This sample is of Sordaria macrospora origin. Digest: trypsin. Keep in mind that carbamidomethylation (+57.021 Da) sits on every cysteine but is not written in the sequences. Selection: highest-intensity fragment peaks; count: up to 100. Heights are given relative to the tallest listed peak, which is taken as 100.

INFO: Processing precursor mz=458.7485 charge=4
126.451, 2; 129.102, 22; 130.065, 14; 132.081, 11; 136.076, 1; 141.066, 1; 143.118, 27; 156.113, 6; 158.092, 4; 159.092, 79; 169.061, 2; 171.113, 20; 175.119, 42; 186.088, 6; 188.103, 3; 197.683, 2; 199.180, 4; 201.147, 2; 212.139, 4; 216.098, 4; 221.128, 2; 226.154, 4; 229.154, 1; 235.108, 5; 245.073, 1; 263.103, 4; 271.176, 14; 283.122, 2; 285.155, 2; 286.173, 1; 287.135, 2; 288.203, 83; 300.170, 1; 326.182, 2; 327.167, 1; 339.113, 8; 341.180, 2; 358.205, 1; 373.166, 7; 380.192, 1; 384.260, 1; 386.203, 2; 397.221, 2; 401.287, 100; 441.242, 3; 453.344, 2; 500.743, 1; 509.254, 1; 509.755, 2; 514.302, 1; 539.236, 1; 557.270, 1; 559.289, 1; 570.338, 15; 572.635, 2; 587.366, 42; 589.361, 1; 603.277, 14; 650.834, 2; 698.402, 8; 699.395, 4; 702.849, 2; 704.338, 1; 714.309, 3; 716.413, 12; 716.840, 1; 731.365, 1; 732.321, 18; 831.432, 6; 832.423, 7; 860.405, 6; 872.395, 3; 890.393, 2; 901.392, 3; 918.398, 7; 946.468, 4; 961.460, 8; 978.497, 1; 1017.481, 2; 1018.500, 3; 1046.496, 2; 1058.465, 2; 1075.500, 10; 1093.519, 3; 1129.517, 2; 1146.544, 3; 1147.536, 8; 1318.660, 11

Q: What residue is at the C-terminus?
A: Arginine, written R.

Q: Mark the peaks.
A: 175.119 [y(1)]; 288.203 [y(2)]; 401.287 [y(3)]; 201.147 [y(3)^2]; 587.366 [y(4)]; 716.413 [y(5)]; 831.432 [y(6)]; 978.497 [y(7)]; 1093.519 [y(8)]; 171.113 [b(2)]; 285.155 [b(3)]; 386.203 [b(4)]; 514.302 [b(5)]; 158.092 [y(1)-17]; 271.176 [y(2)-17]; 384.260 [y(3)-17]; 570.338 [y(4)-17]; 698.402 [y(5)-18]; 650.834 [y(10)-18^2]; 143.118 [a(2)]; 358.205 [a(4)]; 186.088 [int(AN)]; 188.103 [int(NT-28)]; 216.098 [int(NT)]; 226.154 [int(KP)]; 235.108 [int(DF-28)]; 263.103 [int(DF)]; 287.135 [int(ANT)]; 300.170 [int(WI)]; 341.180 [int(PKD)]; 441.242 [int(NTKP)]; 603.277 [int(PKDFD)]; 732.321 [int(PKDFDE)]; 159.092 [W immonium]

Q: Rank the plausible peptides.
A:
  VANTKPKDFDEWILR, probability 99%

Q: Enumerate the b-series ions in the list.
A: b2, b3, b4 and b5.

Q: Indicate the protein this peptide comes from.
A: Amine oxidase domain-containing protein (SMACR_02507, A0A8S8ZV60), residues 132 to 146.